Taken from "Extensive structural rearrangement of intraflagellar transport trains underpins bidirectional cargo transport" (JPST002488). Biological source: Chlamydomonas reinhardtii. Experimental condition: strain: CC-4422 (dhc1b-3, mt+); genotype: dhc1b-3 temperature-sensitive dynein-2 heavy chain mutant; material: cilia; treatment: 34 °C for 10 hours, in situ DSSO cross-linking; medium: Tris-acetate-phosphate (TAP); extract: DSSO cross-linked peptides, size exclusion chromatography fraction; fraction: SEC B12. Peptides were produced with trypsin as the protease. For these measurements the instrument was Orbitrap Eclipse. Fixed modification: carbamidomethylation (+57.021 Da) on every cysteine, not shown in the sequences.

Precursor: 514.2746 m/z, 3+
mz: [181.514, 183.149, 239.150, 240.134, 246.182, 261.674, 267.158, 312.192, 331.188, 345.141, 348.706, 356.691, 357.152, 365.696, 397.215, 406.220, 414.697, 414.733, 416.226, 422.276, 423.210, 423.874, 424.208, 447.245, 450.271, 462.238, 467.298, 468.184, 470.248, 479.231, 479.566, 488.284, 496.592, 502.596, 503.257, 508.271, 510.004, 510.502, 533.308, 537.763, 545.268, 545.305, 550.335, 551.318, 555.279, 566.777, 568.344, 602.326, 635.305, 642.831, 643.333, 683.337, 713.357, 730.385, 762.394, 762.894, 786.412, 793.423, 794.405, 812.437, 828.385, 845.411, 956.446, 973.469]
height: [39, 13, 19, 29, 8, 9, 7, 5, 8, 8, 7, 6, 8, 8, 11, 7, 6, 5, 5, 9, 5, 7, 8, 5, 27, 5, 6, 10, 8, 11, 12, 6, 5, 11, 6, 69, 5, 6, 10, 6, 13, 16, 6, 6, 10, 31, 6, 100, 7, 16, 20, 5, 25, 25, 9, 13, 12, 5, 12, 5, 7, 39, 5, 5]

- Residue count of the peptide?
  A total of 14 residues.

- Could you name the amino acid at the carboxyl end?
  Lysine [K].

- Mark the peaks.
  246.182 = y2, 488.284 = y4, 545.305 = y5, 602.326 = y6, 730.385 = y7, 365.696 = y7++, 845.411 = y8, 423.210 = y8++, 973.469 = y9, 537.763 = y10++, 642.831 = y12++, 467.298 = b4, 568.344 = b5, 348.706 = b6++, 406.220 = b7++, 470.248 = b8++, 713.357 = y7-NH3, 828.385 = y8-NH3, 414.697 = y8-NH3++, 956.446 = y9-NH3, 239.150 = b2-H2O, 240.134 = b2-NH3, 450.271 = b4-NH3, 550.335 = b5-H2O, 551.318 = b5-NH3, 793.423 = b7-H2O, 794.405 = b7-NH3, 397.215 = b7-H2O++, 508.271 = precursor-H2O+++, 312.192 = int(PIT), 345.141 = int(TQD), 357.152 = int(QGGN), 555.279 = int(PITQD), 683.337 = int(PITQDQ), 643.333 = y12++ isotope

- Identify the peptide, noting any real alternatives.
  QKPITQDQGGNQVK - firm, 99%

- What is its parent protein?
  Transcription elongation factor SPT5 (CHLRE_01g031050v5, A8HQJ4), residues 599 to 612.